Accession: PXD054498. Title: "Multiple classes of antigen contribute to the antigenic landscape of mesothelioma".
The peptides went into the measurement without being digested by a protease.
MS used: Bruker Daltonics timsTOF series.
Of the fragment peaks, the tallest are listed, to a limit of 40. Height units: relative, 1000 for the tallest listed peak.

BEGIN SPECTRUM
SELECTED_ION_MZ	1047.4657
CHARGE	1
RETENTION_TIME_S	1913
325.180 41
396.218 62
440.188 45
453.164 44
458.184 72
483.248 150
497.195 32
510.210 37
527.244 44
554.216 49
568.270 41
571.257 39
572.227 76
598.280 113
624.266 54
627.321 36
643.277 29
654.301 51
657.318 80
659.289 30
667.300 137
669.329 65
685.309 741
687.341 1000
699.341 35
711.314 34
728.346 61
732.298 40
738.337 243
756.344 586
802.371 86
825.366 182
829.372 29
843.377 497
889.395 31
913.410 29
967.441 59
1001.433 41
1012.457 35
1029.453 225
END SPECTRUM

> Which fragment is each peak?
* 325.18 = internal-PGGL
* 396.22 = internal-PGGLA
* 458.18 = b5
* 483.25 = internal-PGGLAS
* 497.20 = b6-H2O
* 554.22 = b7-H2O
* 572.23 = b7
* 657.32 = a8
* 667.30 = b8-H2O
* 669.33 = y7-H2O
* 685.31 = b8
* 687.34 = y7
* 728.35 = a9
* 738.34 = b9-H2O
* 756.34 = b9
* 802.37 = y8
* 825.37 = b10-H2O
* 843.38 = b10
* 889.40 = y9
* 1029.45 = parent-H2O

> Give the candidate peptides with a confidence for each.
GTSDPGGLASW (prob. 0.99)

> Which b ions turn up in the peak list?
b5, b7, b8, b9 and b10.

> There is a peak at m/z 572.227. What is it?
The identity of the m/z 572.227 peak is b7: the first 7 residues (GTSDPGG), charge 1+.

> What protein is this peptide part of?
Cysteine/serine-rich nuclear protein 1 (CSRNP1, Q96S65), residues 430 to 440.

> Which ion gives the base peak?
The peak at m/z 687.341 is the ion y7, which here means the last 7 residues (PGGLASW), charge 1+.